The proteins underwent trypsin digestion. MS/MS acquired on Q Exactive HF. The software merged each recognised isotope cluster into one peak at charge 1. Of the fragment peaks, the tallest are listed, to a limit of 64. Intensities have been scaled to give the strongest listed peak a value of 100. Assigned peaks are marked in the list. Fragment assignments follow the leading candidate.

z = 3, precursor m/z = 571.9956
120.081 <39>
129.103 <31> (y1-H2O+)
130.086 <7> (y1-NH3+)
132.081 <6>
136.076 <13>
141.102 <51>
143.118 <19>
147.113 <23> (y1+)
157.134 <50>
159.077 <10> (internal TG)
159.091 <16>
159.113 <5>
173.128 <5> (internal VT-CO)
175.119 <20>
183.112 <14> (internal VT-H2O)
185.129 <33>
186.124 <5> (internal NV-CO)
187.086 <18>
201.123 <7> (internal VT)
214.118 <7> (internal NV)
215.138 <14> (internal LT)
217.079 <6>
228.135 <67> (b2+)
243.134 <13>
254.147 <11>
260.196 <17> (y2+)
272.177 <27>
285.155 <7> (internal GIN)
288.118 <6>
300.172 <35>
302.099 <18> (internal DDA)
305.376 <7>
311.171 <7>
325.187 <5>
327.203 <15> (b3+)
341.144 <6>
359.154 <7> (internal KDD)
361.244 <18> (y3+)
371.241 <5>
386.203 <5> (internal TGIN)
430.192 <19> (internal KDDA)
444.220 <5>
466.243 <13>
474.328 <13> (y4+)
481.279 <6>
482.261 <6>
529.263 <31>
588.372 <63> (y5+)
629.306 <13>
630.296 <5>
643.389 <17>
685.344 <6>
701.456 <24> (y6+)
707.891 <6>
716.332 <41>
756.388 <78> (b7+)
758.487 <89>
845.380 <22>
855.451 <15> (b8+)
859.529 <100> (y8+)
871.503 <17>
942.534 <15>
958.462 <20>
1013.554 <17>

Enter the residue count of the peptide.
The peptide is 16 residues long.

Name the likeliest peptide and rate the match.
INVKDDAVTGINLTLK (very strong, 99%)